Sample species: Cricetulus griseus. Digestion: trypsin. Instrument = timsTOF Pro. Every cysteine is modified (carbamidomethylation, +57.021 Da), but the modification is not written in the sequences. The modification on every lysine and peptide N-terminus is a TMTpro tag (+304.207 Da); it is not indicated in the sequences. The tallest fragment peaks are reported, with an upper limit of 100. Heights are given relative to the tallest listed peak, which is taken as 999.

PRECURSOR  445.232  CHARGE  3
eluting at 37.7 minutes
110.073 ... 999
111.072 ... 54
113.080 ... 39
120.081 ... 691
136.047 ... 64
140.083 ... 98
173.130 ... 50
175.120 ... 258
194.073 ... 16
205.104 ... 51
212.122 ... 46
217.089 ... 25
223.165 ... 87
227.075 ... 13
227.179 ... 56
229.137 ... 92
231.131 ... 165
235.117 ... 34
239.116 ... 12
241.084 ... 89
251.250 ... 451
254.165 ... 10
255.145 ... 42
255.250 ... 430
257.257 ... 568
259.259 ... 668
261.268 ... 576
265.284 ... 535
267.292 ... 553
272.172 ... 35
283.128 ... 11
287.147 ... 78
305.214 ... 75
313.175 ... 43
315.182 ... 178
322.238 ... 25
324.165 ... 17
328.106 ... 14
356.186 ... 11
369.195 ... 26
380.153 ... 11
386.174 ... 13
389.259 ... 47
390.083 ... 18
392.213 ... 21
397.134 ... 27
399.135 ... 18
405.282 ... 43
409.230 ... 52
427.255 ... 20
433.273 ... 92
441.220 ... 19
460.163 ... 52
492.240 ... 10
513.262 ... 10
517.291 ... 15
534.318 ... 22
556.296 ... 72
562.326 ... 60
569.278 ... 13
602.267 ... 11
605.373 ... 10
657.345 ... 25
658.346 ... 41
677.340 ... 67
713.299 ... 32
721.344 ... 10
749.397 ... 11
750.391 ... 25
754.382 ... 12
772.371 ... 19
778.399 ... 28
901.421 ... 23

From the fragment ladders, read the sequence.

The precursor ion at m/z 445.232 carries charge 3+, so its neutral mass is 1332.674 Da.

y series, C-terminal end first, starting from the mass of water plus a proton (19.018):
y1 175.120: +156.102 = R
y2 272.172: +97.052 = P
y3 409.230: +137.058 = H
y4 556.296: +147.066 = F
y5 657.345: +101.049 = T
y6 772.371: +115.026 = D
y7 901.421: +129.050 = E
The whole peptide (MH+) lies 432.26 above the last y ion, matching Q with the terminal +304.21

b series, read from the N-terminus, beginning at a proton (1.007):
b1 433.273: +432.266 = Q with the terminal +304.21
b2 562.326: +129.053 = E
b3 677.340: +115.014 = D
b4 778.399: +101.059 = T

The assignment is QEDTFHPR, and calculation gives its mass as 1332.675 Da.

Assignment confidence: 0.99
Ions assigned:
- 110.073: imm H
- 120.081: imm F
- 175.120: y1
- 255.145: y2-NH3
- 272.172: y2
- 305.214: whole tag
- 405.282: a1
- 409.230: y3
- 433.273: b1
- 534.318: a2
- 556.296: y4
- 562.326: b2
- 657.345: y5
- 677.340: b3
- 750.391: a4
- 772.371: y6
- 778.399: b4
- 901.421: y7